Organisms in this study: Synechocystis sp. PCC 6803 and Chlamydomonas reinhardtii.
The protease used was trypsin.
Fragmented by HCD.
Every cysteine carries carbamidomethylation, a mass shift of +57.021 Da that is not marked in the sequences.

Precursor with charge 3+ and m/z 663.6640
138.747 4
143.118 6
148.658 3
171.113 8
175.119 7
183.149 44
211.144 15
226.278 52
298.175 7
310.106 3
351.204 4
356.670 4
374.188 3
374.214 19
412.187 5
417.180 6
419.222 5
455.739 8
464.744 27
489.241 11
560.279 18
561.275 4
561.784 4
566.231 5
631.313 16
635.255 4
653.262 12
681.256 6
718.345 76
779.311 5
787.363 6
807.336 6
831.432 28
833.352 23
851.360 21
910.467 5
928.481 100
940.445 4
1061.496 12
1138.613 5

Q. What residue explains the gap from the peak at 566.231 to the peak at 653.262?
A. The observed gap, 87.031, agrees with the residue mass of serine (S), 87.032.

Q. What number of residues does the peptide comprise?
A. 19 residues long.

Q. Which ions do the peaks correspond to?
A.
- y9, 928.481
- y7, 718.345
- int. PL-CO, 183.149
- y8, 831.432
- y9 2+, 464.744
- b8-H2O, 833.352
- b8, 851.360
- y3, 374.214
- y5, 560.279
- y6, 631.313
- int. PL, 211.144
- b10, 1061.496
- b6, 653.262
- y4, 489.241
- y9-H2O 2+, 455.739
- b2, 171.113
- y1, 175.119
- int. PLS, 298.175
- a2, 143.118
- b8-CH4SO, 787.363
- y9-H2O, 910.467
- y11, 1138.613
- b5, 566.231
- b6-H2O, 635.255

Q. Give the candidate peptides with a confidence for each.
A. AVTM[Oxidation]M[Oxidation]SPTPLPLSAADAQR, very strong

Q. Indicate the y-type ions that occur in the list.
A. y1, y3, y4, y5, y6, y7, y8, y9 and y11.

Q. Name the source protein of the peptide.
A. Eukaryotic translation initiation factor 3 subunit A (CHLRE_13g564250v5, A0A2K3CZ51, Chlamydomonas reinhardtii), residues 543 to 561.

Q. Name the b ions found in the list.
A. b2, b5, b6, b8 and b10.